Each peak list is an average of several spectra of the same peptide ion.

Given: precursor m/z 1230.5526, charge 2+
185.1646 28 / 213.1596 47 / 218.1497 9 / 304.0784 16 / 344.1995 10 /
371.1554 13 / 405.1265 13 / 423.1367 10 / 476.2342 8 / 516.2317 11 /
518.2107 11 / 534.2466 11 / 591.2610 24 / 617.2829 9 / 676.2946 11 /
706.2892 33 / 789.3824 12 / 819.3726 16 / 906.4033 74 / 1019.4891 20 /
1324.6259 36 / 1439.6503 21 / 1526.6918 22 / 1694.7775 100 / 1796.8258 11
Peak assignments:
- y2 +AK, 218.15
- y4 +EE, 476.23
- y5 +D, 591.26
- y6 +D, 706.29
- y7 +I, 819.37
- y8 +S, 906.40
- y9 +I, 1019.49
- y12 +GTF, 1324.63
- y13 +D, 1439.65
- y14 +S, 1526.69
- y16 +PA, 1694.78
- b2 +LV, 213.16
- b3 +M, 344.20
- b5 +SC, 534.25
- b5-H2O, 516.23
- a2, 185.16
- internal-PASD, 371.16
- internal-SCMT, 423.14
Candidate: LVMSCMTPASDGTFISIDDEEAK, secure, 99%
Chemical formula: C103H166N24O39S3 | Bond coverage: 14 of 22 | Protein's organism: Escherichia coli | Order not fixed by the main ion series: L1-V2, S4-C5, M6-T7, P8-A9, G12-F14, A22-K23

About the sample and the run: Species sampled: Escherichia coli. Fragmentation | HCD.